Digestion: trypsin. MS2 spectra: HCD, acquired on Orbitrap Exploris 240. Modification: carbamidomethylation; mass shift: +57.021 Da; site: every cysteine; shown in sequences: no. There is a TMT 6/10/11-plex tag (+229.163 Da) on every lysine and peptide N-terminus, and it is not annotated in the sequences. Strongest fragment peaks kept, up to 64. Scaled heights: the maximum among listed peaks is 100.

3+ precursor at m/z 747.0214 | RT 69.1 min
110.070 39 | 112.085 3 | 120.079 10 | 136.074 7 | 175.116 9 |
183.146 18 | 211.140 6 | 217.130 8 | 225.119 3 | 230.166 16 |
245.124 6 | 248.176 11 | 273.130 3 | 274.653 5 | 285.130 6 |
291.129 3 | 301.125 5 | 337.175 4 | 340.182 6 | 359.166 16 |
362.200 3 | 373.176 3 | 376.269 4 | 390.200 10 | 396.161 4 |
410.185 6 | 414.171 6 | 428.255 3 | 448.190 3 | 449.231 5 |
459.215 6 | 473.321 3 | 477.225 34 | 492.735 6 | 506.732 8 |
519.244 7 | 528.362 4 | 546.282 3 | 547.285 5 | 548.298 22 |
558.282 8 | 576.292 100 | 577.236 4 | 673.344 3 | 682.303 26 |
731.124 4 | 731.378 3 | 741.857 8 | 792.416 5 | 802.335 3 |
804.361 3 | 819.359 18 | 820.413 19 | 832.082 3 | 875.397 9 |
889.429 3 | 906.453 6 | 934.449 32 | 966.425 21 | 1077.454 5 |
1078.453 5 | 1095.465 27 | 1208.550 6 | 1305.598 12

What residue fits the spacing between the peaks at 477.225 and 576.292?
A difference of 99.067 is observed; it matches valine (V), residue mass 99.068.

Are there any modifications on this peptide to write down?
Nope.

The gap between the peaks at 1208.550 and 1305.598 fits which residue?
The residue mass of proline (P) is 97.053, which matches the gap of 97.048.

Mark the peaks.
mz,ion
110.07,Imm-H
112.09,Imm-R-NH3
120.08,Imm-F
136.07,Imm-Y
175.12,y1
183.15,internal-PI-CO
211.14,internal-PI
217.13,internal-PF-CO
230.17,tag ion
245.12,internal-PF
273.13,internal-HY-CO
285.13,internal-FH
301.13,internal-HY
340.18,internal-PIE
359.17,internal-PFN
362.20,a1
373.18,y3-NH3
396.16,internal-EFH-H2O
410.19,y6 2+
414.17,internal-EFH
448.19,internal-FHY
449.23,a2
459.22,b2-H2O
477.23,b2
519.24,y4
548.30,a3
558.28,b3-H2O
576.29,b3
577.24,internal-EFHY
673.34,b4
682.30,y5
792.42,a5
802.34,y6-NH3
819.36,y6
820.41,b5
906.45,a6
934.45,b6
966.43,y7
1077.45,y8-H2O
1078.45,y8-NH3
1095.47,y8
1208.55,y9
1305.60,y10

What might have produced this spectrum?
1. CSVPFNPIEFHYENTR - firm